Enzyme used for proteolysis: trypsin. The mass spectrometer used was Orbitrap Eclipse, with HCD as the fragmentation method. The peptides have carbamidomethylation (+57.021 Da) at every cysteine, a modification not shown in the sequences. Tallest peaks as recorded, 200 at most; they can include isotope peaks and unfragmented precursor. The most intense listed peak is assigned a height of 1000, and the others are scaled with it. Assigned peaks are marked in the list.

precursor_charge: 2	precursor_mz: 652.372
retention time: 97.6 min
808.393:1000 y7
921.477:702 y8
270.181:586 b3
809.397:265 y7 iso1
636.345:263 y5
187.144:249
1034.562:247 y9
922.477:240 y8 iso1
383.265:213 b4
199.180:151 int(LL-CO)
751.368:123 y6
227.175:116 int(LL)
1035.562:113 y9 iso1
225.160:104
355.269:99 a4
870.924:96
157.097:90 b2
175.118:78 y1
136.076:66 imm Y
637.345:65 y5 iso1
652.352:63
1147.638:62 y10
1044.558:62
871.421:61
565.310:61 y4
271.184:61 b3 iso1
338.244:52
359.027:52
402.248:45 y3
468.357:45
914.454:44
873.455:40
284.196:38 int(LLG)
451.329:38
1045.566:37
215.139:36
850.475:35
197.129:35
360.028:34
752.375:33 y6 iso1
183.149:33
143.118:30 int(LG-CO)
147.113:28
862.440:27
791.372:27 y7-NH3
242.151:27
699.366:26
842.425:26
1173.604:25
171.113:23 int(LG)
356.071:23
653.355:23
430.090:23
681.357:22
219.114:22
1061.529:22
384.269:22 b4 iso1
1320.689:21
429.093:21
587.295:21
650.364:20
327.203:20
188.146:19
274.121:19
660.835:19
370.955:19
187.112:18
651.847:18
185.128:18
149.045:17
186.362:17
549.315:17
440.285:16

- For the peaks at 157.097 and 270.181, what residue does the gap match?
  Gap 113.084: leucine or isoleucine (L/I), residue mass 113.084.

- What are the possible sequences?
  GVLLLGDAYNLR
Match confidence: high
Likely co-fragmented peptide: TLGSFEFEGHSLTQFVR [z=3] - b2 215.139, y4 549.315, y5 650.364, y7 850.475, y9 1044.558, y10 1173.604